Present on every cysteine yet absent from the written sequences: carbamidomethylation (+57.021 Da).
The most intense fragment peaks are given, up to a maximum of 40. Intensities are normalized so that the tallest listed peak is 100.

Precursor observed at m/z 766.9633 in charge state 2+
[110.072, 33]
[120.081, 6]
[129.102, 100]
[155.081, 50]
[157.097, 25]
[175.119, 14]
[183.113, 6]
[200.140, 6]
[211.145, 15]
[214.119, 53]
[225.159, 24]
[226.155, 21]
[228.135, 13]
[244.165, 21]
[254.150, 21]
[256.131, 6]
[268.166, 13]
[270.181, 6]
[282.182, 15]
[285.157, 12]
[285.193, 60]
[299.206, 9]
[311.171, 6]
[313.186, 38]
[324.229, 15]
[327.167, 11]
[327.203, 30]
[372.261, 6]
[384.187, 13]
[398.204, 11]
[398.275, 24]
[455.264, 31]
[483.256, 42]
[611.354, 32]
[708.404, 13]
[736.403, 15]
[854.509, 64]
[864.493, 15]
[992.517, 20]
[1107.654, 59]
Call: GVGVLPGVPTGAGVKPK
Match confidence: 0.90
Modifications: none
Formula: C70H121N19O19
Mass error: +2.2 ppm
Matched intensity: 60%
Protein: Elastin (ELN, P15502)
Position in protein: 162-178
Cleavage: one end was not made by the enzyme
Order not fixed by the main ion series: G1-V2, P6-V8, P9-V14, P16-K17
Peak labels: a2 at 129.10; b2 at 157.10; b3 at 214.12; y2-H2O at 226.16; internal-AGV at 228.14; y2 at 244.17; internal-PGV at 254.15; internal-PTG at 256.13; internal-LPG at 268.17; internal-GVL at 270.18; internal-GAGV at 285.16; a4 at 285.19; b4 at 313.19; internal-PTGA at 327.17; y3 at 372.26; internal-PTGAG at 384.19; internal-PTGAGV at 483.26; y9 at 854.51; y12 at 1107.65

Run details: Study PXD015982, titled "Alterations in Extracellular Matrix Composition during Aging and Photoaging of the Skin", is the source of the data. This one is from Homo sapiens. Peptides were generated by digestion with trypsin. Measurements were performed with LTQ Orbitrap Velos as the instrument.